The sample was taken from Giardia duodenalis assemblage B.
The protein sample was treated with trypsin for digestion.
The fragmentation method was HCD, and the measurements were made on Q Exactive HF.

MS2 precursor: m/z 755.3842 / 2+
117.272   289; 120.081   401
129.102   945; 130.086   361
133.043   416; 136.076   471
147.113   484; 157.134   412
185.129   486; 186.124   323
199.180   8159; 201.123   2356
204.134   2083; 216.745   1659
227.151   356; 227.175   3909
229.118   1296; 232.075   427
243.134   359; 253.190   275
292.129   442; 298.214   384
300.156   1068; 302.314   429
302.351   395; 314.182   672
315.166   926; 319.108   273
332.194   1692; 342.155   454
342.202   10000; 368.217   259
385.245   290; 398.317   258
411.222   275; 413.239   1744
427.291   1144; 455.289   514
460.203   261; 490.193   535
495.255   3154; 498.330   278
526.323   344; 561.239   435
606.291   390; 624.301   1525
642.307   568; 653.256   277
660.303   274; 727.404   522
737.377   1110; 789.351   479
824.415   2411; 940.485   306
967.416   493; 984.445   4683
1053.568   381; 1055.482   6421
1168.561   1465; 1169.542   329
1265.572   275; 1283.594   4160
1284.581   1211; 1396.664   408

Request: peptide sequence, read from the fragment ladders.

A precursor at m/z 755.3842 with charge 2+ means a neutral mass of 1508.754 Da.

Take water plus a proton (19.018) as the start and read the y series from the C-terminus:
y1 147.113: +128.095 = K
y2 204.134: +57.021 = G
y3 332.194: +128.060 = Q
y4 495.255: +163.061 = Y
y5 624.301: +129.046 = E
y6 737.377: +113.076 = L/I
y7 824.415: +87.038 = S
y8 984.445: +160.030 = C(+57.02)
y9 1055.482: +71.037 = A
y10 1168.561: +113.079 = L/I
y11 1283.594: +115.033 = D
MH+ - last y ion: 226.17 = perhaps L/I + L/I

b ions, from the N-terminus, starting at a proton (1.007):
b2 227.175: +226.168 = perhaps L/I + L/I
b3 342.202: +115.027 = D
b4 455.289: +113.087 = L/I
b5 526.323: +71.034 = A

Putting the steps together: {226.168}DLAC(cam)SLEYQGK. This is not a full sequence. L stands for leucine or isoleucine, which have the same mass.

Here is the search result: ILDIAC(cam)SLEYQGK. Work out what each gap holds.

226.168: IL, 226.168 by calculation
The whole peptide comes to 1508.754 Da, against 1508.754 measured.

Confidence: confident
Peak annotations:
- 147.113: y1
- 204.134: y2
- 332.194: y3
- 495.255: y4
- 624.301: y5
- 737.377: y6
- 824.415: y7
- 984.445: y8
- 1055.482: y9
- 1168.561: y10
- 1283.594: y11
- 227.175: b2
- 342.202: b3
- 455.289: b4
- 526.323: b5
- 129.102: y1-H2O
- 130.086: y1-NH3
- 186.124: y2-H2O
- 314.182: y3-H2O
- 315.166: y3-NH3
- 606.291: y5-H2O
- 967.416: y8-NH3
- 1265.572: y11-H2O
- 199.180: a2
- 427.291: a4
- 498.330: a5
- 157.134: internal-IA-CO
- 185.129: internal-IA
- 201.123: internal-SL
- 229.118: internal-LD
- 232.075: internal-AC(cam)
- 243.134: internal-LE
- 292.129: internal-YQ
- 300.156: internal-DIA
- 319.108: internal-AC(cam)S
- 413.239: internal-LDIA
- 490.193: internal-C(cam)SLE
- 133.043: imm C(cam)
- 136.076: imm Y